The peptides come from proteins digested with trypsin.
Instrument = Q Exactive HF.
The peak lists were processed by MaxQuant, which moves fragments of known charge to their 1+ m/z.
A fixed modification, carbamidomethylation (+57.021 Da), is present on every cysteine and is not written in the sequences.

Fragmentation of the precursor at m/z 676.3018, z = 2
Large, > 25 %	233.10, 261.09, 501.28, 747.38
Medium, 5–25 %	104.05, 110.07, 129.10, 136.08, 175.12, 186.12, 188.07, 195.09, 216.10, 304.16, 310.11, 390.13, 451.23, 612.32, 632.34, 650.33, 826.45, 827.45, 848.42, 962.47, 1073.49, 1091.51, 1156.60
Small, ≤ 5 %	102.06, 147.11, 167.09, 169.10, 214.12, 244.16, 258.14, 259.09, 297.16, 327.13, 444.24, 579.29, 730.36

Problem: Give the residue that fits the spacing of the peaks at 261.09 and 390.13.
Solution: Difference 129.04, in line with glutamate (E) (residue mass 129.04).

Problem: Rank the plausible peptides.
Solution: MEENTPAQFER
Reliability: 0.99

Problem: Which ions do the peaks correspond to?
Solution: y1 = 175.12, y2 = 304.16, y3 = 451.23, y4 = 579.29, y5 = 650.33, y6 = 747.38, y7 = 848.42, y8 = 962.47, y9 = 1091.51, b2 = 261.09, b3 = 390.13, y6-NH3 = 730.36, a2 = 233.10, PA internal = 169.10, NT internal = 216.10, EE internal = 259.09, PAQ internal = 297.16, E immonium = 102.06, M immonium = 104.05

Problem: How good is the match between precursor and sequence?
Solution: The error is +1.2 ppm relative to the theoretical m/z of 676.3010.

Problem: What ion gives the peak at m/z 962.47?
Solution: That peak, m/z 962.47, is y8: the last 8 residues (NTPAQFER), charge 1+.

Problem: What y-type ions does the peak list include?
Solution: y1, y2, y3, y4, y5, y6, y7, y8 and y9.